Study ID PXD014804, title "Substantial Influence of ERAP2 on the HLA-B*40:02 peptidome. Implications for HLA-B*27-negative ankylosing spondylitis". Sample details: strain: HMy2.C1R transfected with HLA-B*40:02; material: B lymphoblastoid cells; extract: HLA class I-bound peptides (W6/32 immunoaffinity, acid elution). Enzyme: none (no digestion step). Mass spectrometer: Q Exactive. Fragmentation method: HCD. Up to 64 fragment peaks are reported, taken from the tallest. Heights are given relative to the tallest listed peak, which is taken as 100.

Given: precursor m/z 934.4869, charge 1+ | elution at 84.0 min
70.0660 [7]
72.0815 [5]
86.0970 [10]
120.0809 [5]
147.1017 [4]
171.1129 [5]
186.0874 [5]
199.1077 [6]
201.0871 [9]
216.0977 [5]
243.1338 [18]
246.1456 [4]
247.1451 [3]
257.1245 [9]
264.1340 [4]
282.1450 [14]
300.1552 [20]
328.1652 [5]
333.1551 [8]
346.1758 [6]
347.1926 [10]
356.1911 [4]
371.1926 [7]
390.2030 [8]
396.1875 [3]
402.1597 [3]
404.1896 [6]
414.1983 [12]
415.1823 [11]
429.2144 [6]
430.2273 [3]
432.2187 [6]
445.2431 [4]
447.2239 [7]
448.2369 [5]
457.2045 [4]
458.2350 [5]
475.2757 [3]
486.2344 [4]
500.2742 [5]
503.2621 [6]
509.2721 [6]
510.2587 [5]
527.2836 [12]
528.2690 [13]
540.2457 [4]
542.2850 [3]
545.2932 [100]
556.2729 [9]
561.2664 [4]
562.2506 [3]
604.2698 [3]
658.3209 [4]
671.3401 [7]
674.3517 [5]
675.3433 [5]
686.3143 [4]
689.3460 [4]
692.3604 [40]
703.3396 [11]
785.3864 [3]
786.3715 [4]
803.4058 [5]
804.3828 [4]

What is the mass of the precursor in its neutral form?
The expression (m/z − 1.00728) × 1 evaluates to 933.480 Da.

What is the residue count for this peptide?
8 residues in total.

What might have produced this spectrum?
IEFPTTNL, probability 99%

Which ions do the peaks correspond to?
246.1456 is y2, 347.1926 is y3, 448.2369 is y4, 545.2932 is y5, 692.3604 is y6, 243.1338 is b2, 390.2030 is b3, 689.3460 is b6, 430.2273 is y4-18, 527.2836 is y5-18, 528.2690 is y5-17, 674.3517 is y6-18, 804.3828 is y7-17, 671.3401 is b6-18, 785.3864 is b7-18, 786.3715 is b7-17, 171.1129 is int. PT-28, 199.1077 is int. PT, 216.0977 is int. TN, 282.1450 is int. PTT-18, 300.1552 is int. PTT, 328.1652 is int. FPT-18, 346.1758 is int. FPT, 414.1983 is int. PTTN, 447.2239 is int. FPTT, 70.0660 is Imm-P, 86.0970 is Imm-L/I, 120.0809 is Imm-F